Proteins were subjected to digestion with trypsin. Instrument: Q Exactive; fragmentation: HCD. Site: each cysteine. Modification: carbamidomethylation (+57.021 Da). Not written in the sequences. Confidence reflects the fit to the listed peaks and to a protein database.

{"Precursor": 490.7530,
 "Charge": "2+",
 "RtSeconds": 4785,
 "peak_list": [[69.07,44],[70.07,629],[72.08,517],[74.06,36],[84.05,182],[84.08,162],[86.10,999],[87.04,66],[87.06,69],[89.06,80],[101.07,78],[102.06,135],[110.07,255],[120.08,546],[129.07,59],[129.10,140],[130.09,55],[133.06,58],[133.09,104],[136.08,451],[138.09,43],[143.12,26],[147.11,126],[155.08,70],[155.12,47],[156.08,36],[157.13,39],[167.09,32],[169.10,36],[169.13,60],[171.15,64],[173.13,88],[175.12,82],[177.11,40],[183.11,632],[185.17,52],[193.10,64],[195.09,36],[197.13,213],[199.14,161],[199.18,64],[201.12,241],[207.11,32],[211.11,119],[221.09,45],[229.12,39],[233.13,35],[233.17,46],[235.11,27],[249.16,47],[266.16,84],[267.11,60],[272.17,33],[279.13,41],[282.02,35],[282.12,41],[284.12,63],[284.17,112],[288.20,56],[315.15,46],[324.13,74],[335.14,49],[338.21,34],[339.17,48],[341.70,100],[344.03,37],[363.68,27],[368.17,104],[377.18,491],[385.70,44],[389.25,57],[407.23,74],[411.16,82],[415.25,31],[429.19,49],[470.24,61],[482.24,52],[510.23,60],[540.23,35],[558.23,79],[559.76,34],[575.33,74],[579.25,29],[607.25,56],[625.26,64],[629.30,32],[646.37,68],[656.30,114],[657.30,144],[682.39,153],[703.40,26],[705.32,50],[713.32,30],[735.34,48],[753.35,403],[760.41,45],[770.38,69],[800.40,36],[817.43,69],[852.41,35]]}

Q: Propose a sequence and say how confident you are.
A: YGNAWTLR, secure

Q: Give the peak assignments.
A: 175.12 y1+; 288.20 y2+; 389.25 y3+; 575.33 y4+; 646.37 y5+; 760.41 y6+; 817.43 y7+; 221.09 b2+; 335.14 b3+; 800.40 y7-NH3+; 193.10 a2+; 482.24 precursor-NH3++; 74.06 imm T; 86.10 imm L/I; 87.06 imm N; 136.08 imm Y

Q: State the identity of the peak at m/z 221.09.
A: Ion b2+ is the peak at m/z 221.09: the first 2 residues (YG), charge 1+.

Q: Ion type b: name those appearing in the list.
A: b2 and b3.

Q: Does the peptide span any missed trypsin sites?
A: No, none.

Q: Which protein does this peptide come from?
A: Pre-mRNA-splicing factor RSE1 (RSE1, Q04693), residues 1135 to 1142.